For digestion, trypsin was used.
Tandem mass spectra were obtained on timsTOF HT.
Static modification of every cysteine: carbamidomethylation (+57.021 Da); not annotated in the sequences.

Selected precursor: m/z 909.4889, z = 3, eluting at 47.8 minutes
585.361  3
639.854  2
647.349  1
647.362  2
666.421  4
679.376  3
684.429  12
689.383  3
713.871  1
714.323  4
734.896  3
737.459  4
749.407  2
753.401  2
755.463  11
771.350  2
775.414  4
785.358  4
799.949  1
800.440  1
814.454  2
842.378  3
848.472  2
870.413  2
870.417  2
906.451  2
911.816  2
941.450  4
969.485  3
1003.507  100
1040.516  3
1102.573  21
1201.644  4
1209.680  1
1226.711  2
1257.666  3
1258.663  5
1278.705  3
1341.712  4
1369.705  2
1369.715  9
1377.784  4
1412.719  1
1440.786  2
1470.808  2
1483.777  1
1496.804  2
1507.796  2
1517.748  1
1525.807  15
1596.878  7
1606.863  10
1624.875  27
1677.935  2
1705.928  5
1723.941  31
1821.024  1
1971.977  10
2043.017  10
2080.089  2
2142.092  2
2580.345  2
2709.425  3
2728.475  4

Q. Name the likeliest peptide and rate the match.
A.
1) EKTLIVAPQTAGCVGVVPMQCLQVK (prob. 0.99)

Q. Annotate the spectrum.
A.
585.36,b5
647.35,y5
666.42,b6-H2O
679.38,y12 2+
684.43,b6
734.90,b14 2+
737.46,b7-H2O
755.46,b7
775.41,y6
906.45,y7
1003.51,y8
1102.57,y9
1201.64,y10
1209.68,b12
1258.66,y11
1341.71,a13
1369.72,b13
1507.80,b15-H2O
1517.75,y13
1525.81,b15
1596.88,a16
1606.86,b16-H2O
1624.88,b16
1705.93,b17-H2O
1723.94,b17
1971.98,y18
2043.02,y19
2080.09,b20
2142.09,y20
2580.35,b24

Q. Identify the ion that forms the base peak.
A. The ion y8 gives the peak at m/z 1003.507; it corresponds to the last 8 residues (PMQCLQVK), charge 1+.

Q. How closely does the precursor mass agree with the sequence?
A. theoretical_mz=909.4849; error=+4.4 ppm.

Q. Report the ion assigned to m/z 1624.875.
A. m/z 1624.875 is labelled b16, which refers to the first 16 residues (EKTLIVAPQTAGCVGV), charge 1+.

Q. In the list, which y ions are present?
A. y5, y6, y7, y8, y9, y10, y11, y12, y13, y18, y19 and y20.